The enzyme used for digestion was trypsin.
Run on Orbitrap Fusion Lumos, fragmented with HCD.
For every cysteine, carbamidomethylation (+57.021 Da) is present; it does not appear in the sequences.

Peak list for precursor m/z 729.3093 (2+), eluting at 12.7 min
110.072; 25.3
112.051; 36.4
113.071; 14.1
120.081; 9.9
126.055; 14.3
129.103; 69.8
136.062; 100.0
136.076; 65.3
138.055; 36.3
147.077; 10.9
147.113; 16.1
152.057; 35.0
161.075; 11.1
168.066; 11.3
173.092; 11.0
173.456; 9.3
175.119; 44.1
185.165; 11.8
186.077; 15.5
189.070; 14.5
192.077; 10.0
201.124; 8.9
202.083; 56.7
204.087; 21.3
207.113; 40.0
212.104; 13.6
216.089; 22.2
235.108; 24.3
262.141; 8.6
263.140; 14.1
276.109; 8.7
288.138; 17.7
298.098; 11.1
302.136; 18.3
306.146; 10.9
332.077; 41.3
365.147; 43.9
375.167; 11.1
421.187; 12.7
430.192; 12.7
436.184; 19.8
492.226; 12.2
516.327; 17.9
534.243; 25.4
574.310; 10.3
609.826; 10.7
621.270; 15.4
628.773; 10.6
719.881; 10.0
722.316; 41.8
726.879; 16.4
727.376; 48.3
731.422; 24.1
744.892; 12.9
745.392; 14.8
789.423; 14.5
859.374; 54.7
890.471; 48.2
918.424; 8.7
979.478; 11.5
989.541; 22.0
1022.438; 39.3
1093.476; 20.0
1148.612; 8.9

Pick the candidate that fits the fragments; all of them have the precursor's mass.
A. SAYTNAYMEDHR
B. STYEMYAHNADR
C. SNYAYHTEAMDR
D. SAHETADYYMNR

Answer C: SNYAYHTEAMDR.

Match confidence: almost certain
Peak labels: immonium Y at 136.076 | b2 at 202.083 | y7 at 859.374 | y1 at 175.119 | b3 at 365.147 | y6 at 722.316 | y8 at 1022.438 | immonium H at 110.072 | y9 at 1093.476 | b4 at 436.184 | internal TEA at 302.136 | y5 at 621.270 | y3 at 421.187 | y7++ at 430.192 | y4 at 492.226 | y10++ at 628.773